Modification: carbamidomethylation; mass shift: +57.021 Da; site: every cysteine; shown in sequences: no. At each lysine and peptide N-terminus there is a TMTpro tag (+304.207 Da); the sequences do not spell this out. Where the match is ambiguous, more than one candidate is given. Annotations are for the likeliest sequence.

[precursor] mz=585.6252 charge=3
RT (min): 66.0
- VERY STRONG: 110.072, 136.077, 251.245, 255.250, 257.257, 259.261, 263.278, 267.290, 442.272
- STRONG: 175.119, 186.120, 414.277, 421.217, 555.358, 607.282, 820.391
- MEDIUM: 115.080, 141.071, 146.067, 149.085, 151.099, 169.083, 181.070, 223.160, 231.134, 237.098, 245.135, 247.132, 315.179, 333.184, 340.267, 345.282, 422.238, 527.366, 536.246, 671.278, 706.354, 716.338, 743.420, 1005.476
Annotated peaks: immonium H = 110.072 | immonium Y = 136.077 | y1 = 175.119 | a1 = 414.277 | y3-CH4SO = 421.217 | b1 = 442.272 | a2 = 527.366 | y4-CH4SO = 536.246 | b2 = 555.358 | y5-CH4SO = 607.282 | y5 = 671.278 | y6-CH4SO = 706.354 | b4 = 743.420 | y7-CH4SO = 820.391 | y9-CH4SO = 1005.476
Plausible peptides: {"HIMGQNVADYM[Oxidation]R": "90%"}
Mods: oxidation on M11
Share of listed intensity explained: 44%
Backbone bonds with an ion: 5 of 11

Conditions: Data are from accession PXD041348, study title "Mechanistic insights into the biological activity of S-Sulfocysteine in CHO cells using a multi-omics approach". Sampled organism(s): Cricetulus griseus. Conditions of this sample: run type: fraction series; strain: CHO-K1 GS; material: cells; extract: tryptic peptides, high pH reversed-phase fraction; fraction: fraction 3. Proteins were proteolysed with trypsin. The instrument was timsTOF Pro.